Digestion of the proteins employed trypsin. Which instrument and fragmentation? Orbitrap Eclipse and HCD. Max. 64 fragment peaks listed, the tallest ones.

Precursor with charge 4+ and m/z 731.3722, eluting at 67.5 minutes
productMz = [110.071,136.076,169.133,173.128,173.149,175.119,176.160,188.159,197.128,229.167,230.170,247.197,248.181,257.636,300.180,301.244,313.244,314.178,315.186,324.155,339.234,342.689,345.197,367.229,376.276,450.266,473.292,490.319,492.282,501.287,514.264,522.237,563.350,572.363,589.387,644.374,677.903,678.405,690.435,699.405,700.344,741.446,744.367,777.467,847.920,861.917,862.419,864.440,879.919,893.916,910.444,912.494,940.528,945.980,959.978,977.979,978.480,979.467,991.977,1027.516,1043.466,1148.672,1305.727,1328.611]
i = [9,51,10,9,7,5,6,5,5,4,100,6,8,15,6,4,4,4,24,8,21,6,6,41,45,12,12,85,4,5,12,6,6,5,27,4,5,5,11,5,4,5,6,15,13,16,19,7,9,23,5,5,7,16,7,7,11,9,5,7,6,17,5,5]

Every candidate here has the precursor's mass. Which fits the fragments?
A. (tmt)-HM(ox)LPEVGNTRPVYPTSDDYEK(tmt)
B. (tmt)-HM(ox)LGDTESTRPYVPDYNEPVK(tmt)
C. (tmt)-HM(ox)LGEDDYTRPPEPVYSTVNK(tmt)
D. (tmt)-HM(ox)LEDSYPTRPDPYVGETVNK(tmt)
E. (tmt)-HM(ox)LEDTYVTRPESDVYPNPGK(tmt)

C: (tmt)-HM(ox)LGEDDYTRPPEPVYSTVNK(tmt).

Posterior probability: 99%
Explained peaks: Imm-H (110.07), Imm-Y (136.08), PV-CO internal (169.13), PV internal (197.13), cleaved tag (230.17), b2++ (257.64), b3++ (314.18), PPE internal (324.16), a1 (339.23), b4++ (342.69), b1 (367.23), y1 (376.28), b2-CH4SO (450.27), y2-NH3 (473.29), y2 (490.32), b2 (514.26), b7++ (522.24), b3-CH4SO (563.35), y3-NH3 (572.36), y3 (589.39), y4 (690.44), y5 (777.47), b6-CH4SO (864.44), b13++ (893.92), y6 (940.53), b7-CH4SO (979.47), b15++ (991.98), b7 (1043.47)